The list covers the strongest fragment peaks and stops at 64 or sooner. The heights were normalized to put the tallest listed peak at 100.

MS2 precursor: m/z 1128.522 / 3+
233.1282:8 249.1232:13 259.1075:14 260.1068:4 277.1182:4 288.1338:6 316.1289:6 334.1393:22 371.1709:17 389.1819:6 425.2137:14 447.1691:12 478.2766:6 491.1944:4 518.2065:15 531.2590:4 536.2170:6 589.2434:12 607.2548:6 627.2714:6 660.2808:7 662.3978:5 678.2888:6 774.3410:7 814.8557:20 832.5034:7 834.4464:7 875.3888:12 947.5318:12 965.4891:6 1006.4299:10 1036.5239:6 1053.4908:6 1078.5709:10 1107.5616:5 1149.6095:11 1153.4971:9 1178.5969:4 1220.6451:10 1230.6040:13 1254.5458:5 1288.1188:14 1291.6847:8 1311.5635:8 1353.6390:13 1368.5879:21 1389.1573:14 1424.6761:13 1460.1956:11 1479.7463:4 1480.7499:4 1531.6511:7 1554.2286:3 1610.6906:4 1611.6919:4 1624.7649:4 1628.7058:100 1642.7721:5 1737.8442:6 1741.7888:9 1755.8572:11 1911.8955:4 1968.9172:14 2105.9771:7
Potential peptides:
1. EFGMAAAMN[+0.9840]GIALHGGLIPYGGTFMTFSDYSR: secure, 99%
PTMs: deamidation on N9 | Chemical formula: C152H223N37O45S3 | Theoretical neutral mass: 3382.5461 Da | Share of listed intensity explained: 77% | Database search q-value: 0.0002 | Protein match: Transketolase, chromosomal (cbbTC, P21725) | Protein positions: 417-448 | Species: Cupriavidus necator | Observed mass: 3382.544 Da
Identified fragments:
y_3 +YSR	425.2137
y_5 +SD	627.2714
y_6 +F	774.3410
y_7 +T	875.3888
y_8 +M	1006.4299
y_9 +F	1153.4971
y_10 +T	1254.5458
y_11 +G	1311.5635
y_12 +G	1368.5879
y_13 +Y	1531.6511
y_14 +P	1628.7058
y_14^2+	814.8557
y_15 +I	1741.7888
y_17 +GL	1911.8955
y_18 +G	1968.9172
y_19 +H	2105.9771
y_19^2+	1053.4908
y_23^2+	1230.6040
y_24^2+ +N[+0.9840]	1288.1188
y_25^2+ +M	1353.6390
y_26^2+ +A	1389.1573
y_27^2+ +A	1424.6761
y_28^2+ +A	1460.1956
y_30^2+ +GM	1554.2286
b_2 +EF	277.1182
b_3 +G	334.1393
b_5 +MA	536.2170
b_6 +A	607.2548
b_7 +A	678.2888
b_17	1642.7721
b_18 +I	1755.8572
y_14-H2O	1610.6906
y_14-NH3	1611.6919
b_2-H2O	259.1075
b_3-H2O	316.1289
b_4-H2O	447.1691
b_5-H2O	518.2065
b_6-H2O	589.2434
b_7-H2O	660.2808
b_17-H2O	1624.7649
b_18-H2O	1737.8442
a_2	249.1232
internal GMA	260.1068

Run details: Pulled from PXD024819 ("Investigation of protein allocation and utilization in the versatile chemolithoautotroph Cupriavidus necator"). The material is from Cupriavidus necator H16. The sample: strain: H16 (DSM 428); genome: GCA_000009285.2; material: whole cells; setting: chemostat steady state; medium: minimal medium, ammonium limitation (fructose carbon source); dilution rate: 0.25 per hour. Digested with trypsin. Spectra were acquired by HCD fragmentation; the instrument was Q Exactive HF.